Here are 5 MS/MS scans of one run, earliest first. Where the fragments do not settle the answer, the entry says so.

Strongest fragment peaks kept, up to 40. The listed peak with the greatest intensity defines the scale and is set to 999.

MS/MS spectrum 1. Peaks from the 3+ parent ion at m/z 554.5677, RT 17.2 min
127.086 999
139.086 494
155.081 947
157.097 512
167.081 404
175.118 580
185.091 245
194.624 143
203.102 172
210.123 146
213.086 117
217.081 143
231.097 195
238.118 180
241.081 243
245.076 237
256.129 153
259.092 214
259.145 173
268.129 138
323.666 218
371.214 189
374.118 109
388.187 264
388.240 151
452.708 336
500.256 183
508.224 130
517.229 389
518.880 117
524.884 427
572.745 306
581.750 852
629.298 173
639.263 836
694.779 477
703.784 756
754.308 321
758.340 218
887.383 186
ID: [Delta:H(2)C(2)]-AGTEDEEEEEEGRR (highly likely, 90%)
Monoisotopic mass: 1660.6813 Da | Taxon: Homo sapiens | Neutral mass: 1660.681 Da
Assigned peaks:
  127.086 a2
  155.081 b2
  175.118 y1
  194.624 y3^2
  203.102 int TE-28
  213.086 int TE-18
  217.081 int ED-28
  231.097 int TE
  238.118 b3-18
  241.081 int EE-18
  245.076 int ED
  256.129 b3
  259.092 int EE
  259.145 y4^2
  323.666 y5^2
  371.214 y3-17
  374.118 int EDE
  388.187 y6^2
  388.240 y3
  452.708 y7^2
  500.256 y4-17
  508.224 y8-18^2
  517.229 y8^2
  572.745 y9-18^2
  581.750 y9^2
  629.298 y5-17
  639.263 y10^2
  694.779 y11-18^2
  703.784 y11^2
  754.308 y12^2
  758.340 y6-17
  887.383 y7-17

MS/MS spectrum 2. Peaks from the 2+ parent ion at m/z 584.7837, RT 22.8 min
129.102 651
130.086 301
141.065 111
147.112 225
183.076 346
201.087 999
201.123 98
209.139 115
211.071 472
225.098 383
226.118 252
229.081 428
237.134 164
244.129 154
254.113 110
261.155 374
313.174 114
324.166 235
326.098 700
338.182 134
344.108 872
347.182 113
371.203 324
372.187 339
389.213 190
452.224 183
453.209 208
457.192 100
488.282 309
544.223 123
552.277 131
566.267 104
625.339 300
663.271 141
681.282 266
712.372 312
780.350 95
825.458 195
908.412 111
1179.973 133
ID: [Delta:H(2)C(2)]-DSDLSHVQNK (highly likely, 90%)
Monoisotopic mass: 1167.5520 Da | Taxon: Homo sapiens | Neutral mass: 1167.553 Da
Assigned peaks:
  129.102 y1-18
  130.086 y1-17
  147.112 y1
  201.087 a2
  201.123 int LS
  209.139 int HV-28
  211.071 b2-18
  225.098 int SH
  229.081 b2
  237.134 int HV
  244.129 y2-17
  261.155 y2
  313.174 y5^2
  324.166 int SHV
  326.098 b3-18
  338.182 int LSH
  344.108 b3
  371.203 y3-18
  372.187 y3-17
  389.213 y3
  452.224 int SHVQ
  453.209 int DLSH
  457.192 b4
  488.282 y4
  544.223 b5
  625.339 y5
  663.271 b6-18
  681.282 b6
  712.372 y6
  780.350 b7
  825.458 y7
  908.412 b8

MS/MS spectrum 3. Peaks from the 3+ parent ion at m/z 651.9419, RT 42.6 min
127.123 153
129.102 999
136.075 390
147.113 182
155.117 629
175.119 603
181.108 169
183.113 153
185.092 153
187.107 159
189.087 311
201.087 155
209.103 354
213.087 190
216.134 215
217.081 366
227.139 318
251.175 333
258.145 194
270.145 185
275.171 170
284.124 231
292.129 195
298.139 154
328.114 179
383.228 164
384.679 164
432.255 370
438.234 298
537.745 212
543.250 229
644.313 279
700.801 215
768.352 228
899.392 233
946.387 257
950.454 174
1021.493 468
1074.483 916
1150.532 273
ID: SEEAHAEDSVMDH[Carbamidomethyl]HFR (less likely, 20%); else SEEAHAEDSVMDHH[Carbamidomethyl]FR (less likely, 20%)
Neutral mass: 1952.804 Da
Assigned peaks (top candidate):
  175.119 y1
  189.087 a2
  217.081 b2
  328.114 b3-18
  384.679 y5^2
  543.250 y8^2
  700.801 y11^2
  768.352 y5
  899.392 y6

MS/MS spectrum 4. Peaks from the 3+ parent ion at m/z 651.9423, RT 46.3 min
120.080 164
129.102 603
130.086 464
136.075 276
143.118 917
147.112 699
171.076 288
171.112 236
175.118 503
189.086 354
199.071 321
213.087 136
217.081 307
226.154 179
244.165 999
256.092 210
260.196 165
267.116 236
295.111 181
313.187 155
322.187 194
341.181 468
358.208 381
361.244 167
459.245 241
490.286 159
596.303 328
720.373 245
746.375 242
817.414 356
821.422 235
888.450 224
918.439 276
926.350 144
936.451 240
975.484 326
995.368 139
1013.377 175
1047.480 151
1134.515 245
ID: SEEAH[Carbamidomethyl]AEDSVMDHHFR (less likely, 30%)
Neutral mass: 1952.805 Da
Assigned peaks:
  120.080 F immonium
  175.118 y1
  189.086 a2
  199.071 b2-18
  217.081 b2
  322.187 y2
  459.245 y3
  596.303 y4
  926.350 b8
  995.368 b9-18
  1013.377 b9

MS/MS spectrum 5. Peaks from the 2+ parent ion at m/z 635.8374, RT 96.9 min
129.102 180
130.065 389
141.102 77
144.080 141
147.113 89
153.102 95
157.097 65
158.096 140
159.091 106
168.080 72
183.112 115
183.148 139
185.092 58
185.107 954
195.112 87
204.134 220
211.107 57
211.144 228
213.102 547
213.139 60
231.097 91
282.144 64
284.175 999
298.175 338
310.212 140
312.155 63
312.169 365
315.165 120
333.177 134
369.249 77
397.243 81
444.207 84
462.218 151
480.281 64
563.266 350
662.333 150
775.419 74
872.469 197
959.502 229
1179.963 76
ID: [Delta:H(2)C(2)]-VWSPLVTEEGK (more likely than not, 80%)
Neutral mass: 1269.660 Da
Assigned peaks:
  129.102 y1-18
  147.113 y1
  157.097 int SP-28
  159.091 W immonium
  183.148 int PL-28
  185.092 int SP
  204.134 y2
  211.144 int PL
  231.097 int TE
  284.175 a2
  298.175 int SPL
  310.212 int PLV
  312.169 b2
  315.165 y3-18
  333.177 y3
  397.243 int SPLV
  444.207 y4-18
  462.218 y4
  563.266 y5
  662.333 y6
  775.419 y7
  872.469 y8
  959.502 y9

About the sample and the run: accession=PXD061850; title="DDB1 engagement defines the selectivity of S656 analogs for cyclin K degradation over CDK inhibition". The sample comes from Homo sapiens. Sample details: strain: OCI-AML5; material: cells. Digested with trypsin. MS instrument: Q Exactive HF | fragmentation: HCD.